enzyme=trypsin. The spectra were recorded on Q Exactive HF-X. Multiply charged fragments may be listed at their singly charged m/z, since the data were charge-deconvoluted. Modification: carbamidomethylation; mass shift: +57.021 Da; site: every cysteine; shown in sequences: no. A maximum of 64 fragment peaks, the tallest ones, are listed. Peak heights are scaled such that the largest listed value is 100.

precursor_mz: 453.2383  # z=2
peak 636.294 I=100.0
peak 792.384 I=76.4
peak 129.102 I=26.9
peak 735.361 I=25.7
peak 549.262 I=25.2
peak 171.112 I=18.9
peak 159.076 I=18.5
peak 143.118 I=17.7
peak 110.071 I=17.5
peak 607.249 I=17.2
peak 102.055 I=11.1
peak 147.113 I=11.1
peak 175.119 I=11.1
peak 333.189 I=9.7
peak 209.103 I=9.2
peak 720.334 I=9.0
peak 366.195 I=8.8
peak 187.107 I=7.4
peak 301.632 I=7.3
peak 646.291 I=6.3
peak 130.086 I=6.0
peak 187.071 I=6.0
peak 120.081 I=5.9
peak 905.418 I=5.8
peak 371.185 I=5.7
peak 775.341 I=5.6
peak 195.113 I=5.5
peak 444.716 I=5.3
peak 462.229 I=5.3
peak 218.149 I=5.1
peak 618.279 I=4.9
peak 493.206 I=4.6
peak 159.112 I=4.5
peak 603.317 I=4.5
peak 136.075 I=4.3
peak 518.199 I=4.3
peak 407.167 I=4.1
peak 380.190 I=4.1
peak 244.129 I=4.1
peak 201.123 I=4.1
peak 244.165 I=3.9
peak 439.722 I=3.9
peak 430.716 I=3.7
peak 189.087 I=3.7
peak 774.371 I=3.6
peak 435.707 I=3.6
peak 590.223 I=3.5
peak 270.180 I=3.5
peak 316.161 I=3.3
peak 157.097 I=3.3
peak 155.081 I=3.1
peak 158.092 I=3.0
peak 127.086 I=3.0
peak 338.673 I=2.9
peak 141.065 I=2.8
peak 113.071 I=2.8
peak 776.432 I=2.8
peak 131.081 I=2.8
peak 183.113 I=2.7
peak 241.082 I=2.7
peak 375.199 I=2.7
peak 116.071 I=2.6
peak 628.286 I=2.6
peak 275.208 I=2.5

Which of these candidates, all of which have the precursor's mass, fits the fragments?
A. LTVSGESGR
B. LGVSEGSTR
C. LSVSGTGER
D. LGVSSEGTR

Option: D; peptide: LGVSSEGTR. How many b and y ions does each candidate match? 2 for A, 7 for B, 4 for C and 9 for D.

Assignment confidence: 99%
Ions assigned:
y_1 +R: 175.119
y_3 +GT: 333.189
y_4 +E: 462.229
y_5 +S: 549.262
y_6 +S: 636.294
y_7 +V: 735.361
y_8 +G: 792.384
b_2 +LG: 171.112
b_3 +V: 270.180
y_1-NH3: 158.092
y_3-NH3: 316.161
y_6-H2O: 618.279
y_8-H2O: 774.371
a_2: 143.118
GV-CO internal: 129.102
GT-CO internal: 131.081
GT-H2O internal: 141.065
GV internal: 157.097
GT internal: 159.076
VS-CO internal: 159.112
EG internal: 187.071
VS internal: 187.107
GVS internal: 244.129
Imm-E: 102.055